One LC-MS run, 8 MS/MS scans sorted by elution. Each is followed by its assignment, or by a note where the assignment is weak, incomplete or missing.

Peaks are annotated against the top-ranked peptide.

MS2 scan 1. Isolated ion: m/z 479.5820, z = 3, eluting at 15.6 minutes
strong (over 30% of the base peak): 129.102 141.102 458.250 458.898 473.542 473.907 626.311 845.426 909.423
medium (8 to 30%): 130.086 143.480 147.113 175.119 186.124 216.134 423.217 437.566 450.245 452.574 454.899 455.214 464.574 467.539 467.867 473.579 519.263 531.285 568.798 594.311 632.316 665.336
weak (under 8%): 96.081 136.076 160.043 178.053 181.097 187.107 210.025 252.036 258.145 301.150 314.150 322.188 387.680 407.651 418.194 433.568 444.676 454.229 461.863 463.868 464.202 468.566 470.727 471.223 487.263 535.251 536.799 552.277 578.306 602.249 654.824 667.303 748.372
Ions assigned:
y1 175.119
b2 301.150
y2 322.188
y7-CH4SO++ 423.217
y3 450.245
y7++ 455.214
precursor-CH4SO+++ 458.250
precursor-H2O+++ 473.579
precursor-NH3+++ 473.907
y8-CH4SO++ 487.263
y8++ 519.263
y9-CH4SO++ 536.799
y9++ 568.798
y4 578.306
y10-CH4SO++ 594.311
y10++ 626.311
y5 665.336
y6-CH4SO 748.372
y7-CH4SO 845.426
y7 909.423
Candidate peptides:
  K[+57.0215]DVKPM[+15.9949]SQQFR	55%
  KD[+57.0215]VKPM[+15.9949]SQQFR	10%
  [+57.0215]-KDVKPM[+15.9949]SQQFR	5%
  something else	30%
Localization is not certain.

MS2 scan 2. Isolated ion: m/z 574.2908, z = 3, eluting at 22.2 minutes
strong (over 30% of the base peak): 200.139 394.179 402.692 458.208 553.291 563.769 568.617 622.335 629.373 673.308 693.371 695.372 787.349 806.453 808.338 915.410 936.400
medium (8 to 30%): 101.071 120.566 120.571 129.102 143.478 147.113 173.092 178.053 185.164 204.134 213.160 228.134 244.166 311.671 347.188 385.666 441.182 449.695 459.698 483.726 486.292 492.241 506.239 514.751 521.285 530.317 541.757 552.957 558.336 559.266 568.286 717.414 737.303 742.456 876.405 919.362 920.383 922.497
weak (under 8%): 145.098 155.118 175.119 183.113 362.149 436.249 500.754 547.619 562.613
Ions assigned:
immonium Q 101.071
y1-H2O 129.102
internal AT-CO 145.098
y1 147.113
internal AT 173.092
internal LN-CO 200.139
internal LN 228.134
y5++ 311.671
y6++ 347.188
b6-NH3++ 385.666
b6++ 394.179
b7-NH3++ 449.695
b7++ 458.208
b8-NH3++ 506.239
b8++ 514.751
y4 521.285
b9-NH3++ 541.757
precursor-CH4SO+++ 552.957
precursor-CH4SO+++ M+1 553.291
y5-CH4SO 558.336
b4 559.266
precursor-H2O+++ 568.286
precursor-NH3+++ 568.617
y5 622.335
y6-CH4SO 629.373
b5 673.308
y6 693.371
y7-CH4SO 742.456
b6 787.349
y7 806.453
b7 915.410
Candidate peptides:
  C[+57.0215]R[+14.0157]DLNNQLATAM[+15.9949]RK	60%
  C[+57.0215]RD[+14.0157]LNNQLATAM[+15.9949]RK	30%
Localization is not certain.
Protein's organism: Caenorhabditis elegans

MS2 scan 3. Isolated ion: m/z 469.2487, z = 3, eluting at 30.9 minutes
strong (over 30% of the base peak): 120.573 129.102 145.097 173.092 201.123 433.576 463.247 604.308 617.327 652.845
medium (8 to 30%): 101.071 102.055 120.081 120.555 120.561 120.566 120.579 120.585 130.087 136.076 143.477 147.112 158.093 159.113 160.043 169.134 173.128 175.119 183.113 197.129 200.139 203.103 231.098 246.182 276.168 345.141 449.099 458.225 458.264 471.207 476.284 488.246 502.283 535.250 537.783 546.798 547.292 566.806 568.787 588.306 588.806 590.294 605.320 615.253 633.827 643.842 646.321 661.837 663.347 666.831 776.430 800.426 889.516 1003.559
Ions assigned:
immonium Q 101.071
immonium E 102.055
y1-H2O 129.102
y1-NH3 130.087
immonium Y 136.076
a2 145.097
y1 147.112
b2 173.092
internal TEN 345.141
internal TENL 458.225
precursor-H2O+++ 463.247
y8++ 502.283
y4 535.250
y9++ 566.806
y10++ 617.327
y11-H2O++ 643.842
y5-NH3 646.321
y11++ 652.845
y5 663.347
y6 776.430
y7 889.516
y8 1003.559
Candidate peptides:
  TATENLIKYD[-18.0106]QK	85%
  something else	15%
Mods: dehydration on D10
Calculated monoisotopic mass: 1404.7249 Da
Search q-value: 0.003
Protein's organism: Caenorhabditis elegans

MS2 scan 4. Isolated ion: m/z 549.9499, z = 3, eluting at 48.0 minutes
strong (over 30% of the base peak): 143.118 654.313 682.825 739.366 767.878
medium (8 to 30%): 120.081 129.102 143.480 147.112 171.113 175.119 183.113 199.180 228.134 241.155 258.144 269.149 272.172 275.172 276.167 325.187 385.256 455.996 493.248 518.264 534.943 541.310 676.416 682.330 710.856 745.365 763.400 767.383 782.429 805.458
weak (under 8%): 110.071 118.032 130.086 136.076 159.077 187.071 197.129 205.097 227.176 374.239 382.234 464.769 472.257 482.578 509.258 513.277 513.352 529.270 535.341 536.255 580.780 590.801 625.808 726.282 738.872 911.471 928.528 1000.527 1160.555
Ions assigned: no ion series assigned
Candidate peptides: no peptide assigned

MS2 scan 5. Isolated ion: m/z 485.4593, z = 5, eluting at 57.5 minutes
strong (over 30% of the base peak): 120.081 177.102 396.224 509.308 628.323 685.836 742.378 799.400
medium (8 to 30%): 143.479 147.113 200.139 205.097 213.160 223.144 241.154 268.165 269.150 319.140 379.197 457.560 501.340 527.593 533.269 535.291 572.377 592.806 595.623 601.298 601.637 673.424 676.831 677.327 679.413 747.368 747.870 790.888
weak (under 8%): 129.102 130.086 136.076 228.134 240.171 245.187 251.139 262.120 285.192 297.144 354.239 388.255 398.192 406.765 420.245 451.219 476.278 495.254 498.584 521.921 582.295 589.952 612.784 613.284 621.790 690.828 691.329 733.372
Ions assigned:
immonium F 120.081
y1-H2O 129.102
y1-NH3 130.086
y1 147.113
internal GF-CO 177.102
y2-H2O 200.139
internal GF 205.097
internal NI 228.134
a2 240.171
b2-NH3 251.139
internal FN 262.120
b2 268.165
internal GFN 319.140
b3-NH3 379.197
b3 396.224
y7++ 420.245
y12+++ 457.560
y13+++ 495.254
b4 509.308
y14+++ 533.269
y9++ 535.291
y15+++ 582.295
y10++ 592.806
y16+++ 601.298
y16+++ M+1 601.637
y11++ 628.323
y12-H2O++ 676.831
y12-NH3++ 677.327
b6 679.413
y12++ 685.836
y13-H2O++ 733.372
y13++ 742.378
y14-NH3++ 790.888
y14++ 799.400
Candidate peptides:
  [+26.0157]-QLQLLGFNIDADTEKREHAAK	90%
Mods: an acetaldehyde adduct on the N-terminus
Calculated monoisotopic mass: 2422.2605 Da
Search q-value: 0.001
Protein's organism: Caenorhabditis elegans

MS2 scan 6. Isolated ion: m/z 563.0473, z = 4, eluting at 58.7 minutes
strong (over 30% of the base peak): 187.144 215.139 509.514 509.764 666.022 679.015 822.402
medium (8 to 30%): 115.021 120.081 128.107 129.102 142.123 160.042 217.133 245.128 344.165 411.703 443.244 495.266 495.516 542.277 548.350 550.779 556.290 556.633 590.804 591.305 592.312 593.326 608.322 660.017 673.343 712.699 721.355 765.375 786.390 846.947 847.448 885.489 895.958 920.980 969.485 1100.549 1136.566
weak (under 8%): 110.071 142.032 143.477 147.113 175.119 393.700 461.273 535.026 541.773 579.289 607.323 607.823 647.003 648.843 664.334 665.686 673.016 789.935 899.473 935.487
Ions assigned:
immonium H 110.071
immonium F 120.081
y1-H2O 129.102
y1 147.113
a2 187.144
b2 215.139
y6++ 411.703
y3 461.273
y17++++ 509.514
y17++++ M+1 509.764
y4 592.312
b12-H2O++ 648.843
y17+++ 679.015
y18+++ 712.699
y5 721.355
y6 822.402
y15++ 895.958
y7 935.487
y16++ 969.485
y9 1136.566
Candidate peptides:
  ITPFTFHGVISNITEMK[+57.0215]EK	50%
  ITPFTFHGVISNITEMKE[+57.0215]K	20%
  something else	30%
Localization is not certain.

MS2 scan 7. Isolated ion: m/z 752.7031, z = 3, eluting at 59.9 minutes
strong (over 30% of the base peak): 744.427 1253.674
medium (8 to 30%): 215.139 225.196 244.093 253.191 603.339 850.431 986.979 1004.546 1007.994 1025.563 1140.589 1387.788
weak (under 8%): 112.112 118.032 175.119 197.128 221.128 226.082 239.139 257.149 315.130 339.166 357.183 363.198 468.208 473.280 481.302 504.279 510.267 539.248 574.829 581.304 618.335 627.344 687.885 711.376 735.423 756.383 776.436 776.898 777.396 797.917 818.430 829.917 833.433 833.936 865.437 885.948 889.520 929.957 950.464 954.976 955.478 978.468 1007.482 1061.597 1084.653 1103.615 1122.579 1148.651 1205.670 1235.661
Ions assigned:
y1 175.119
a2 215.139
b3-H2O 339.166
b4-H2O 468.208
b5-H2O 539.248
y9++ 603.339
y11++ 711.376
y12++ 776.898
y12++ M+1 777.396
y13-CH4SO++ 818.430
y13++ 850.431
y14++ 885.948
y15++ 950.464
y16++ 1007.482
y9 1205.670
Candidate peptides:
  EINEAFMTDPEK[+57.0215]FM[+15.9949]LLVR	20%
  EINEAFMTDPE[+57.0215]KFM[+15.9949]LLVR	10%
  EINEAFMTD[+57.0215]PEKFM[+15.9949]LLVR	5%
  something else	65%
Localization is not certain.

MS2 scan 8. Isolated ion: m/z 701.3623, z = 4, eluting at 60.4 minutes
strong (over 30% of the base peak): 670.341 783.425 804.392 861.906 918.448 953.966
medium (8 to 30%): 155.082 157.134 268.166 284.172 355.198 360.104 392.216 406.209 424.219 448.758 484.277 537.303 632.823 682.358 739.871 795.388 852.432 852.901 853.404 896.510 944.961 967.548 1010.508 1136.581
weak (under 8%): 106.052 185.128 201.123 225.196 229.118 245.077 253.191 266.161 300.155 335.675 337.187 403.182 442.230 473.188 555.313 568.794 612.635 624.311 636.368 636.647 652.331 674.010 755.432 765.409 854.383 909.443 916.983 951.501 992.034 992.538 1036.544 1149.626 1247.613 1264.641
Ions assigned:
b2 155.082
internal LA-CO 157.134
internal LA 185.128
internal LS 201.123
internal ID 229.118
internal DE 245.077
y2-H2O 266.161
b3 268.166
y2 284.172
internal ALD 300.155
b4-H2O 337.187
b4 355.198
internal DED 360.104
internal SSID 403.182
b5-H2O 424.219
b5 442.230
internal LDED 473.188
b6-H2O 537.303
b6 555.313
y10++ 568.794
y16+++ 612.635
y11-NH3++ 624.311
y11++ 632.823
b7-H2O 652.331
b7 670.341
y18+++ 674.010
y12++ 682.358
y13++ 739.871
a8 755.432
b8 783.425
y14-H2O++ 795.388
y14++ 804.392
y7 852.432
y15-H2O++ 852.901
y15-H2O++ M+1 853.404
y15++ 861.906
b9 896.510
y16-H2O++ 909.443
y16++ 918.448
y17-H2O++ 944.961
y8 951.501
y17++ 953.966
b10 967.548
y18++ 1010.508
y10 1136.581
y11-NH3 1247.613
y11 1264.641
Candidate peptides:
  [+26.0157]-AGLSSIDLLALDEDVQGQVSESHKHK	85%
  something else	15%
Mods: an acetaldehyde adduct on the N-terminus
Calculated monoisotopic mass: 2801.4196 Da
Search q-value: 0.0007
Protein's organism: Caenorhabditis elegans

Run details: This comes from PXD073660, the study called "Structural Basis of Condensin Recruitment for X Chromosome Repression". The sample was prepared from Caenorhabditis elegans. Proteolysis was carried out with trypsin. The instrument used was Orbitrap Ascend.